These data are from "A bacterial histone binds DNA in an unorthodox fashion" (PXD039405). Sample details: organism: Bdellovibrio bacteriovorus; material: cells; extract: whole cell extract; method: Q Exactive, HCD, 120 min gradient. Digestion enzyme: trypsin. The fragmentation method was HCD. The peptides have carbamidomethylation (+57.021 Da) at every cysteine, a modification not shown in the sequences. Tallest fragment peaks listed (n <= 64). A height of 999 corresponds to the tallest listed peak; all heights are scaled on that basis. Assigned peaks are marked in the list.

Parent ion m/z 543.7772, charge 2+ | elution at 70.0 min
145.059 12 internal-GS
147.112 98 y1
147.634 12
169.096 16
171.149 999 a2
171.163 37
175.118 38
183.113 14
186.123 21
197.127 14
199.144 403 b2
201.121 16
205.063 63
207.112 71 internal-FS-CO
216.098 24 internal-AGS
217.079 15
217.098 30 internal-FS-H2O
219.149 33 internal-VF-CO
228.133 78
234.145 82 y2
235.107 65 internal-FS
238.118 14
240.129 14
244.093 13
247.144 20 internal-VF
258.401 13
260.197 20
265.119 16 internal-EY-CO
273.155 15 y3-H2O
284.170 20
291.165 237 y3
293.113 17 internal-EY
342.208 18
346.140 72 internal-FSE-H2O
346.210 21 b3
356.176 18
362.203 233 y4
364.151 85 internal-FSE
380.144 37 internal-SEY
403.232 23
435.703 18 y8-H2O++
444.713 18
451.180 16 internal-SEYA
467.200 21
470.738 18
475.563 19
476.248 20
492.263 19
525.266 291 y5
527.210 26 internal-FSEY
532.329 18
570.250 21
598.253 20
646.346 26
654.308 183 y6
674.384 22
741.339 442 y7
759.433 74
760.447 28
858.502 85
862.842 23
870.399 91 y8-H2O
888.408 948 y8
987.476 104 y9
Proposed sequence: VVFSEYAGSK (confidence 0.99)
Mods: none
Formula: C50H75N11O16
Error: +0.5 ppm
Explained intensity: 84%
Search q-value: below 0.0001
Source protein: Co-chaperonin GroES (groES, A0A1Z3N4Z0)
Position in protein: 183-192
Taxon: Bdellovibrio bacteriovorus
Measured neutral mass: 1085.540 Da
Residues the ladder does not order: none